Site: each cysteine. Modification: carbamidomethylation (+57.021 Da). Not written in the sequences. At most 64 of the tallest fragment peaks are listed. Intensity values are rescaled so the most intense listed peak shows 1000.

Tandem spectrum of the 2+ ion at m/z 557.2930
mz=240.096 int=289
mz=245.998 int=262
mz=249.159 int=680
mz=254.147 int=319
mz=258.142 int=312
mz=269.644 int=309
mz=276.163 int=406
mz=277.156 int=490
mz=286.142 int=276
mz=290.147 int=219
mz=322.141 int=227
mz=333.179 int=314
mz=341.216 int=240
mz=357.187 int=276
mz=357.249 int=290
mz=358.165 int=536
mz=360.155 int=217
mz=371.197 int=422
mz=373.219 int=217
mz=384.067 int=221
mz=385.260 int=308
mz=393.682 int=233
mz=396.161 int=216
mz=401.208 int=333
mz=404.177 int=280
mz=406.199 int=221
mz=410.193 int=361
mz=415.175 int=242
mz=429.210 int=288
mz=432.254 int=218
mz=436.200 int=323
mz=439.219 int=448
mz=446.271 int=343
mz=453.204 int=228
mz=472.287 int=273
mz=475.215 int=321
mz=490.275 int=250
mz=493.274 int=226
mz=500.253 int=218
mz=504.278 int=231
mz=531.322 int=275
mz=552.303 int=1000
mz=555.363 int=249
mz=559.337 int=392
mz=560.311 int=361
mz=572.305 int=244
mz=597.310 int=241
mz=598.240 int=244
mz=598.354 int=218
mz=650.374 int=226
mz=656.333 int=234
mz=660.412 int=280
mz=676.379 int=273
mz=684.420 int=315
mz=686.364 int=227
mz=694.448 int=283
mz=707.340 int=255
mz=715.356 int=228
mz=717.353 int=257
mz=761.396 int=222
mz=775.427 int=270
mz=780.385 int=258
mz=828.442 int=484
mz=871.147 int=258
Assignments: 439.22 y(3) +YEK; 552.30 y(4) +L; 715.36 y(5) +Y; 828.44 y(6) +L; 286.14 b(3) +DGL; 258.14 a(3)
Best match: DGLLYLYEK - 0.90
Error: -3.5 ppm | Matched intensity: 14% | Bond coverage: 4 of 8 | Precursor neutral mass: 1112.571 Da

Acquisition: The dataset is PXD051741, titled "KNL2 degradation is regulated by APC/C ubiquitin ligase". Source organism: Arabidopsis thaliana. Experimental condition: extract: IgG bead affinity purification, in-gel tryptic digest. Digested with trypsin. Acquisition was done on maXis.